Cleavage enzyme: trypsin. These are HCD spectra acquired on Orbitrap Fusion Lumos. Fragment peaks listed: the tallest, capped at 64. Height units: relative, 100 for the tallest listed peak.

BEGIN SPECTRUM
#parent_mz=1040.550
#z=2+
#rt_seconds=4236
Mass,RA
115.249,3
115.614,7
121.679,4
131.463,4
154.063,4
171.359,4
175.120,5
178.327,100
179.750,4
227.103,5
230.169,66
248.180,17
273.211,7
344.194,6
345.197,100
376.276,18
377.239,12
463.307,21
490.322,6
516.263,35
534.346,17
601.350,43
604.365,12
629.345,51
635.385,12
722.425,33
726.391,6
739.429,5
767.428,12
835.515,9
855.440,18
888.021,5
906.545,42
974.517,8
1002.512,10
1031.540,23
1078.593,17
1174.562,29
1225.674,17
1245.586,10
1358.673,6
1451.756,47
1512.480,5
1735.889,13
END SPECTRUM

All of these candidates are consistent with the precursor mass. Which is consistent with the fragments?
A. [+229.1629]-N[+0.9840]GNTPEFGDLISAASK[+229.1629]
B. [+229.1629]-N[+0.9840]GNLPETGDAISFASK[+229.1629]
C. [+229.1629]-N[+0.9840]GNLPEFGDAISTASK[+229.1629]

C: [+229.1629]-N[+0.9840]GNLPEFGDAISTASK[+229.1629]. How many b and y ions does each candidate match? 6 for A, 11 for B and 20 for C.

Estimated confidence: very high
Matched peaks: 345.197 (b1); 230.169 (tag ion); 629.345 (b4); 1451.756 (y12); 601.350 (a4); 906.545 (y7); 516.263 (b3); 722.425 (y5); 1174.562 (b9); 1031.540 (prec-18^2); 463.307 (y2); 376.276 (y1); 855.440 (b6); 1225.674 (y10); 1078.593 (y9); 534.346 (y3); 1735.889 (y15); 635.385 (y4); 1245.586 (b10); 1002.512 (b7); 835.515 (y6); 974.517 (a7); 1358.673 (b11); 726.391 (b5); 227.103 (int. PE)